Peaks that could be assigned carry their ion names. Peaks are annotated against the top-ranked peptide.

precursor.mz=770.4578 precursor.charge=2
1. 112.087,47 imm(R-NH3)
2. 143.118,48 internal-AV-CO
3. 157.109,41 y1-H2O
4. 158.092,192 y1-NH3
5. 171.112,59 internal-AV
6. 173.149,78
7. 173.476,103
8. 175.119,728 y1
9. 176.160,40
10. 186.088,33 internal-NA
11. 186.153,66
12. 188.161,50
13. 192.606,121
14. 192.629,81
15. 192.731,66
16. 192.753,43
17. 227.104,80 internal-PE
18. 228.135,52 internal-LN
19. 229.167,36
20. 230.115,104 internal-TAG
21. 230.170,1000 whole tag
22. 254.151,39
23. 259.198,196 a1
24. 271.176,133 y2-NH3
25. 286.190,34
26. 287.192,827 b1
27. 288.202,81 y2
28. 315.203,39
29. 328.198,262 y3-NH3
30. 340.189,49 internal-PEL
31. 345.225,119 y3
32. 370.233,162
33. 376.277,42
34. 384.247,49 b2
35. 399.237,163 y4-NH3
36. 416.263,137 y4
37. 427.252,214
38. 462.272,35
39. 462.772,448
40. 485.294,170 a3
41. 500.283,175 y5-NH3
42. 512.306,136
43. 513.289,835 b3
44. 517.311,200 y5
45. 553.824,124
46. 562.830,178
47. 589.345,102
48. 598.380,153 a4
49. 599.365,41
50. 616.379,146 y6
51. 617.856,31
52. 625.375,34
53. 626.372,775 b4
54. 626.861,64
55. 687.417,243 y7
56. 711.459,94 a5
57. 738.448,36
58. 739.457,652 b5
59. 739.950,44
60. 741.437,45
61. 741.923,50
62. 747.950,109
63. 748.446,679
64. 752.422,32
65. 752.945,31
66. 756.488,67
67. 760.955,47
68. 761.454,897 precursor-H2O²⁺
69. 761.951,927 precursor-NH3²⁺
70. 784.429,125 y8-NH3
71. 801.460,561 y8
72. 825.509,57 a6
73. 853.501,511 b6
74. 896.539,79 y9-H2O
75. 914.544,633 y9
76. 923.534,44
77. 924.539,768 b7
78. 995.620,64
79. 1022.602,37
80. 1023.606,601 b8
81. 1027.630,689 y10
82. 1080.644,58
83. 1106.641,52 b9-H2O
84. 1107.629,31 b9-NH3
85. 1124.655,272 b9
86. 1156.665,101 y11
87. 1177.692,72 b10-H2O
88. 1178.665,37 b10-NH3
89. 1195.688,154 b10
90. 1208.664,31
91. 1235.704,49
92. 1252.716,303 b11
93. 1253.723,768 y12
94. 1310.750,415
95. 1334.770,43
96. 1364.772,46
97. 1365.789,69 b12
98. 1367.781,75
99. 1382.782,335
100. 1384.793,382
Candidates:
1. (+229.16)-GPELLNAVTAGLR [99%]
Mods: a TMT 6/10/11-plex tag on the N-terminus
Chemical formula: C65[13C]4H119N18[15N]O20
Mass error: +1.8 ppm
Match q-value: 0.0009
From protein: ABC transporter domain-containing protein (CHLRE_14g618400v5, A0A2K3CXR7)
Residues: 823-835
Residues the ladder does not order: none

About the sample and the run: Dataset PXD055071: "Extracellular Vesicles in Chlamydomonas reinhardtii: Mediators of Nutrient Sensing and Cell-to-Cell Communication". The specimen is from Chlamydomonas reinhardtii. Sample details: material: extracellular vesicles from culture medium. The digesting enzyme was trypsin. Spectra were recorded on Orbitrap Fusion using HCD fragmentation.